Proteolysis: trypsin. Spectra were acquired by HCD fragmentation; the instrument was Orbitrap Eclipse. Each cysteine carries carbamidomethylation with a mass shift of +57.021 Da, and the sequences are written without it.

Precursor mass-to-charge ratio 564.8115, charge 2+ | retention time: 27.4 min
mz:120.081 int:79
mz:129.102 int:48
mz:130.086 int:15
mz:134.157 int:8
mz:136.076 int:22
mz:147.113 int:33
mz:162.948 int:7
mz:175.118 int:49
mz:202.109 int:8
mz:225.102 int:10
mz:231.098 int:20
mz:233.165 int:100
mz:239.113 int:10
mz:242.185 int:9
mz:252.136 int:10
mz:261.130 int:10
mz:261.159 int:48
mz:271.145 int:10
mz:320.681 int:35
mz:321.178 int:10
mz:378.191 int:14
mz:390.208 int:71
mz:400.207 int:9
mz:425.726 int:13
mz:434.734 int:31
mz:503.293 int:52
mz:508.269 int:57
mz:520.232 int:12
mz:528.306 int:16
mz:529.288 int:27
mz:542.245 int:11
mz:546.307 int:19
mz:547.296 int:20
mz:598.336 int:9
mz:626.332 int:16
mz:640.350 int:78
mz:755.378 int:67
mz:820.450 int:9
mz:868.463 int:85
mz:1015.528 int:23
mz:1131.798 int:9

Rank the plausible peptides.
IFLDHIGGTR (very high, 99%)

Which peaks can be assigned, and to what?
233.165,a2
868.463,y8
120.081,imm(F)
640.350,y6
390.208,y4
755.378,y7
508.269,y9²⁺
503.293,y5
175.118,y1
261.159,b2
320.681,y6²⁺
434.734,y8²⁺
1015.528,y9
626.332,b5
378.191,y7²⁺
425.726,y8-H2O²⁺
598.336,a5

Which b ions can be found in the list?
b2 and b5.

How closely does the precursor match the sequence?
The calculated value is m/z 564.8116, and the resulting error is -0.3 ppm.